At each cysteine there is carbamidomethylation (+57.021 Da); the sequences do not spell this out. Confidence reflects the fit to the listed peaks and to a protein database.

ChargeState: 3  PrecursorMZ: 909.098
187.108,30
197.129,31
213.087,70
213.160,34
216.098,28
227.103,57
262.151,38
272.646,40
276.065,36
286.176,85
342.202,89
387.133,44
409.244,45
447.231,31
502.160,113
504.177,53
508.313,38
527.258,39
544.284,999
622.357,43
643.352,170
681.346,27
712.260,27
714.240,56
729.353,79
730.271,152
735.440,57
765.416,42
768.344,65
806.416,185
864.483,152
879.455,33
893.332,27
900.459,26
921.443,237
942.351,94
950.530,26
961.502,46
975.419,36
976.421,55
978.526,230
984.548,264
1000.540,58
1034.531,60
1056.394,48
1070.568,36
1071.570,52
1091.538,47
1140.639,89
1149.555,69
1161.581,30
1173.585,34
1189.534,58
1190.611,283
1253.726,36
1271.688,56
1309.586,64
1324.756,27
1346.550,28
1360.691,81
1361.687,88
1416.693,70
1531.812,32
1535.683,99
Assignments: 262.151 -> y2, 447.231 -> y4, 544.284 -> y5, 272.646 -> y5 2+, 643.352 -> y6, 806.416 -> y7, 921.443 -> y8, 1034.531 -> y9, 1149.555 -> y10, 1309.586 -> y11, 1535.683 -> y13, 768.344 -> y13 2+, 197.129 -> b2, 508.313 -> b5, 622.357 -> b6, 735.440 -> b7, 864.483 -> b8, 978.526 -> b9, 1190.611 -> b11, 1416.693 -> b13, 527.258 -> y5-NH3, 961.502 -> b9-NH3, 1173.585 -> b11-NH3, 950.530 -> a9, 213.087 -> internal PD, 216.098 -> internal QS, 227.103 -> internal PE, 276.065 -> internal CD, 387.133 -> internal PEC, 409.244 -> internal PPTI, 502.160 -> internal DPEC, 504.177 -> internal CDLD, 714.240 -> internal PDPECD, 730.271 -> internal PECDLD
Possible identities:
* VPPTINLENPDPECDLDYVPGQSR (prob. 0.99)
Formula: C117H181N31O42S
Calculated monoisotopic mass: 2724.2701 Da
Matched intensity: 69%
Bonds covered: 16 of 23
Protein: 3-oxoacyl-[acyl-carrier-protein] synthase 2 (fabF, P73283)
Protein's organism: Synechocystis sp.
Observed mass: 2724.272 Da
Residues whose order the peaks leave open: V1-P2, P3-I5, P10-D11, P12-E13, G21-Q22, S23-R24

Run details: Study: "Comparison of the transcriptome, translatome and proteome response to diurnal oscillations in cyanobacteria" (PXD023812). Organism: Synechocystis sp. PCC 6803 substr. GT-I. The sample: strain: PCC 6803 substrain GT-I; material: cells; medium: BG-11; setting: turbidostat photobioreactor, artificial day-night light regime, 7% CO2. Enzyme used for proteolysis: trypsin. Acquisition: HCD on Q Exactive HF.